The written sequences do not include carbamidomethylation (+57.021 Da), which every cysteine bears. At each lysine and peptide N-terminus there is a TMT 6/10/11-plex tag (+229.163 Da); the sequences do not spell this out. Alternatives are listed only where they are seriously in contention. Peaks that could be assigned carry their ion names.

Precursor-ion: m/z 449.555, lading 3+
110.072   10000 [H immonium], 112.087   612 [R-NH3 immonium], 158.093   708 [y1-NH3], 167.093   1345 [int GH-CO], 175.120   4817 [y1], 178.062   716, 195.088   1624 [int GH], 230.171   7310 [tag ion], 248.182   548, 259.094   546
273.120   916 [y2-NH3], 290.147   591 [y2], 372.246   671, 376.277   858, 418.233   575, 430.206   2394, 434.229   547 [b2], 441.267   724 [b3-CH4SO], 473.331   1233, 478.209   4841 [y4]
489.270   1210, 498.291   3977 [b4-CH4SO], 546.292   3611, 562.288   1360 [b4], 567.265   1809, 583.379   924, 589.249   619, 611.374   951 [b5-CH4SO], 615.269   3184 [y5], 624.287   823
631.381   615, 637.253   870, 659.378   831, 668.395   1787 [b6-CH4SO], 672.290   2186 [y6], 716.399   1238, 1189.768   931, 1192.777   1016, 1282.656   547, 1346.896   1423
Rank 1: M[+15.9949]GAGLGHGMDR
Posterior probability: 0.95
Chemical formula: C51[13C]4H92N17[15N]O17S2; Theoretical neutral mass: 1345.6434 Da; Intensity explained: 66%; Bonds covered: 7 of 10; Organism: Homo sapiens; Order not shown by the fragments: M1-G2, A3-G4, G8-M9

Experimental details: Material from Homo sapiens was analysed. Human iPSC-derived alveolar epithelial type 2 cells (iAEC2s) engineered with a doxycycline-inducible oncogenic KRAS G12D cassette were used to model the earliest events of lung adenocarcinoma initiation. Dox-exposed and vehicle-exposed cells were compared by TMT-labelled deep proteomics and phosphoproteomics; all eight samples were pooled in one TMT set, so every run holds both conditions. Conditions of this sample: strain: iPSC line with NKX2-1 GFP and SFTPC tdTomato reporters; material: iPSC-derived alveolar epithelial type 2 cells; genotype: doxycycline-inducible KRAS G12D in AAVS1; extract: whole proteome; tmt mix: doxycycline vs vehicle. Protease for the digest: trypsin. The mass spectrometer was Q Exactive HF-X. Fragments with a clear isotope pattern were recalculated as singly charged ions.